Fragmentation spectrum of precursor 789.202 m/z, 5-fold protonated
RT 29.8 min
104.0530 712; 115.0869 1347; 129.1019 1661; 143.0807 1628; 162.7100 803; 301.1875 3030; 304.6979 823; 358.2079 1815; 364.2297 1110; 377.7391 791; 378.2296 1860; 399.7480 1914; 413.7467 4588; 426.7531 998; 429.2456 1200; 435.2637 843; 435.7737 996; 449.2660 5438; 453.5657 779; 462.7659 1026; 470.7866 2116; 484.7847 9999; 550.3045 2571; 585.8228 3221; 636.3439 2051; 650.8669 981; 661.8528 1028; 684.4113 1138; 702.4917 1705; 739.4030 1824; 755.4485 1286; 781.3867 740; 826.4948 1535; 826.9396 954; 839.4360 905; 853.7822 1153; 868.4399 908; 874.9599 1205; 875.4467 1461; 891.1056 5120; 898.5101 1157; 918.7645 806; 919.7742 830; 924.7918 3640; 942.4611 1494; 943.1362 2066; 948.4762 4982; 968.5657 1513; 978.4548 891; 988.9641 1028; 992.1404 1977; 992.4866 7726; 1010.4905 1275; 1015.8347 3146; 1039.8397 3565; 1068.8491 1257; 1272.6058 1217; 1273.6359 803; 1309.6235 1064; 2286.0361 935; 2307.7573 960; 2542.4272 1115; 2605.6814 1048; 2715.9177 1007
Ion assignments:
y3+: 301.1875
y4+: 358.2079
y5+: 429.2456
y9+: 739.4030
y10+: 868.4399
y17++: 839.4360
y18++: 874.9599
y27+++: 891.1056
y28+++: 924.7918
y29+++: 948.4762
y30+++: 992.1404
y31+++: 1015.8347
b6+: 684.4113
b7+: 755.4485
b7++: 378.2296
b8+: 826.4948
b8++: 413.7467
b9++: 449.2660
b10+: 968.5657
b10++: 484.7847
b11++: 550.3045
b12++: 585.8228
b13++: 636.3439
y1-H2O+: 129.1019
internal AA-CO: 115.0869
internal AA: 143.0807
immonium M: 104.0530
Best match: RKKAEAAAAAMATPARPGEAEDAAERPLQDEPAAAAGPGK
Certainty: fairly confident
Modifications: none; Elemental formula: C165H273N53O57S; Calculated monoisotopic mass: 3940.9814 Da; Bond coverage: 15 of 39; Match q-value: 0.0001; Source protein: Zinc finger CCHC domain-containing protein 3 (ZCCHC3, Q9NUD5); Organism: Homo sapiens

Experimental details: Organism of origin: Homo sapiens. The study examines PRMT5, a symmetric arginine dimethyltransferase, and its interacting nuclear and mitochondrial proteins in human cells, and evaluates arginine methylation of these partners. Proteolysis was carried out with trypsin. Run on Orbitrap Exploris 240, fragmented with HCD.